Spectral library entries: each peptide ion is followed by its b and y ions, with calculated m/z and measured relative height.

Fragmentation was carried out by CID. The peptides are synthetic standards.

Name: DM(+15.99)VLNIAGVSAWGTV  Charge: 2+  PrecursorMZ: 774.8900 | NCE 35
    [263.070, 2.0] = b2
    [276.155, 2.0] = y3
    [362.138, 4.0] = b3
    [462.235, 9.0] = y4
    [475.222, 4.0] = b4
    [533.272, 5.0] = y5
    [589.265, 6.0] = b5
    [620.304, 80.0] = y6
    [702.349, 34.0] = b6
    [719.372, 3.0] = y7
    [830.408, 4.0] = b8
    [847.431, 25.0] = y9
    [929.476, 100.0] = b9
    [960.515, 7.0] = y10
    [1016.508, 7.0] = b10
    [1074.558, 9.0] = y11
    [1087.545, 6.0] = b11
    [1187.642, 2.0] = y12
    [1273.625, 9.0] = b12
    [1330.646, 2.0] = b13

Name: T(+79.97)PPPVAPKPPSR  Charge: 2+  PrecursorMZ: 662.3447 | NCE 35
    [456.257, 3.0] = y4
    [474.785, 2.0] = y9^2+
    [523.311, 13.0] = y10^2+
    [571.838, 1.0] = y11^2+
    [572.248, 100.0] = b5
    [681.404, 2.0] = y6
    [752.441, 2.0] = y7
    [948.562, 5.0] = y9

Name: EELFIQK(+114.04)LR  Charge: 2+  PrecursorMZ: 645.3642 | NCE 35
    [259.092, 12.0] = b2
    [288.203, 19.0] = y2
    [372.177, 16.0] = b3
    [386.245, 7.0] = y5^2+
    [459.780, 21.0] = y6^2+
    [501.766, 18.0] = b7^2+
    [516.322, 64.0] = y7^2+
    [519.245, 16.0] = b4
    [530.341, 47.0] = y3
    [558.308, 3.0] = b8^2+
    [580.843, 14.0] = y8^2+
    [632.329, 17.0] = b5
    [658.399, 100.0] = y4
    [760.388, 7.0] = b6
    [771.484, 67.0] = y5
    [918.552, 41.0] = y6
    [1002.525, 7.0] = b7
    [1031.636, 10.0] = y7
    [1115.609, 21.0] = b8

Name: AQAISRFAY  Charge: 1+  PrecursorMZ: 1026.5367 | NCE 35
    [384.224, 10.0] = b4
    [400.187, 4.0] = y3
    [471.256, 6.0] = b5
    [556.288, 13.0] = y4
    [627.357, 100.0] = b6
    [643.320, 16.0] = y5
    [756.404, 13.0] = y6
    [774.426, 32.0] = b7
    [827.441, 23.0] = y7
    [845.463, 65.0] = b8
    [955.500, 4.0] = y8

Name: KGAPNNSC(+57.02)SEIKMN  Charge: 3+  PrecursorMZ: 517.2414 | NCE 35
    [257.161, 5.0] = b3
    [264.101, 4.0] = y2
    [291.653, 2.0] = b6^2+
    [317.665, 4.0] = y5^2+
    [335.169, 32.0] = b7^2+
    [354.214, 2.0] = b4
    [361.181, 20.0] = y6^2+
    [392.196, 27.0] = y3
    [415.185, 20.0] = b8^2+
    [441.196, 20.0] = y7^2+
    [458.701, 19.0] = b9^2+
    [468.257, 12.0] = b5
    [484.712, 14.0] = y8^2+
    [505.280, 100.0] = y4
    [523.222, 11.0] = b10^2+
    [541.734, 3.0] = y9^2+
    [579.764, 25.0] = b11^2+
    [582.299, 10.0] = b6
    [598.755, 4.0] = y10^2+
    [634.323, 23.0] = y5
    [643.812, 20.0] = b12^2+
    [647.282, 15.0] = y11^2+
    [669.331, 16.0] = b7
    [682.800, 3.0] = y12^2+
    [709.332, 67.0] = b13^2+
    [711.311, 9.0] = y13^2+
    [721.355, 47.0] = y6
    [829.362, 11.0] = b8
    [881.386, 12.0] = y7
    [916.394, 3.0] = b9
    [1045.437, 2.0] = b10
    [1158.521, 2.0] = b11

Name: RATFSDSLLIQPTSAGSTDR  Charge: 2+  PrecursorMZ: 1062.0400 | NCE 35
    [476.262, 1.0] = b4
    [535.247, 3.0] = y5
    [563.294, 3.0] = b5
    [606.284, 7.0] = y6
    [616.835, 1.0] = b11^2+
    [678.321, 85.0] = b6
    [679.867, 2.0] = y13^2+
    [693.316, 2.0] = y7
    [765.353, 2.0] = b7
    [878.437, 2.0] = b8
    [891.417, 15.0] = y9
    [897.947, 1.0] = y17^2+
    [974.984, 3.0] = b19^2+
    [991.521, 6.0] = b9
    [1019.475, 8.0] = y10
    [1104.605, 13.0] = b10
    [1132.559, 6.0] = y11
    [1232.663, 19.0] = b11
    [1245.643, 6.0] = y12
    [1358.727, 4.0] = y13
    [1430.764, 2.0] = b13
    [1445.759, 100.0] = y14
    [1517.796, 2.0] = b14
    [1560.786, 3.0] = y15
    [1588.833, 3.0] = b15
    [1647.818, 1.0] = y16
    [1895.935, 2.0] = y18
    [1948.961, 22.0] = b19
    [1966.972, 4.0] = y19

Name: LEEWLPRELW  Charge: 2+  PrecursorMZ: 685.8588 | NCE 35
    [205.097, 3.0] = y1
    [243.134, 7.0] = b2
    [318.181, 1.0] = y2
    [372.177, 7.0] = b3
    [527.272, 4.0] = b8^2+
    [558.256, 15.0] = b4
    [564.795, 4.0] = y8^2+
    [583.814, 12.0] = b9^2+
    [603.325, 4.0] = y4
    [671.340, 42.0] = b5
    [700.378, 100.0] = y5
    [768.393, 2.0] = b6
    [813.462, 20.0] = y6
    [924.494, 3.0] = b7
    [999.541, 11.0] = y7
    [1053.536, 4.0] = b8
    [1128.584, 10.0] = y8
    [1166.620, 17.0] = b9

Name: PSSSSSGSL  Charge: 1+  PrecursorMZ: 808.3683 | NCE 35
    [272.124, 4.2] = b3
    [276.155, 2.8] = y3
    [359.156, 15.3] = b4
    [363.187, 5.6] = y4
    [446.188, 23.6] = b5
    [450.219, 19.4] = y5
    [533.220, 27.8] = b6
    [537.251, 44.4] = y6
    [590.242, 26.4] = b7
    [624.284, 52.8] = y7
    [677.274, 100.0] = b8
    [711.316, 1.4] = y8

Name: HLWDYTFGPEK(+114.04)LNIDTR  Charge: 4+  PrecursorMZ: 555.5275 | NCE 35
    [175.119, 1.0] = y1
    [219.118, 5.0] = b3^2+
    [251.150, 8.0] = b2
    [252.642, 5.0] = y4^2+
    [276.167, 32.0] = y2
    [309.664, 10.0] = y5^2+
    [358.164, 5.0] = b5^2+
    [366.206, 5.0] = y6^2+
    [368.200, 2.0] = y8^3+
    [391.194, 67.0] = y3
    [400.551, 21.0] = y9^3+
    [408.687, 38.0] = b6^2+
    [419.558, 29.0] = y10^3+
    [437.230, 3.0] = b3
    [468.581, 77.0] = y11^3+
    [482.222, 10.0] = b7^2+
    [487.275, 8.0] = y7^2+
    [496.902, 18.0] = b11^3+
    [502.263, 36.0] = y12^3+
    [504.278, 36.0] = y4
    [510.732, 59.0] = b8^2+
    [534.596, 16.0] = b12^3+
    [572.611, 17.0] = b13^3+
    [594.960, 7.0] = y14^3+
    [600.323, 100.0] = y9^2+
    [610.305, 16.0] = b14^3+
    [618.321, 34.0] = y5
    [623.780, 4.0] = b10^2+
    [628.833, 78.0] = y10^2+
    [648.648, 4.0] = b15^3+
    [682.330, 13.0] = b16^3+
    [694.681, 20.0] = y16^3+
    [702.367, 87.0] = y11^2+
    [715.320, 43.0] = b5
    [731.405, 4.0] = y6
    [744.849, 29.0] = b11^2+
    [752.891, 15.0] = y12^2+
    [801.391, 12.0] = b12^2+
    [816.367, 34.0] = b6
    [963.436, 11.0] = b7
    [1020.457, 6.0] = b8

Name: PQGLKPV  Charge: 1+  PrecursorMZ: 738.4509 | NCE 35
    [226.119, 10.0] = b2
    [283.140, 21.0] = b3
    [343.234, 6.0] = y3
    [396.224, 77.0] = b4
    [513.340, 7.0] = y5
    [524.319, 100.0] = b5
    [621.372, 6.0] = b6

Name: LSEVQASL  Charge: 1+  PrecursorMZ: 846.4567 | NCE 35
    [330.166, 4.0] = b3
    [418.230, 25.0] = y4
    [429.234, 12.0] = b4
    [517.298, 12.0] = y5
    [557.293, 46.0] = b5
    [628.330, 100.0] = b6
    [646.341, 7.0] = y6
    [715.362, 99.0] = b7
    [733.373, 5.0] = y7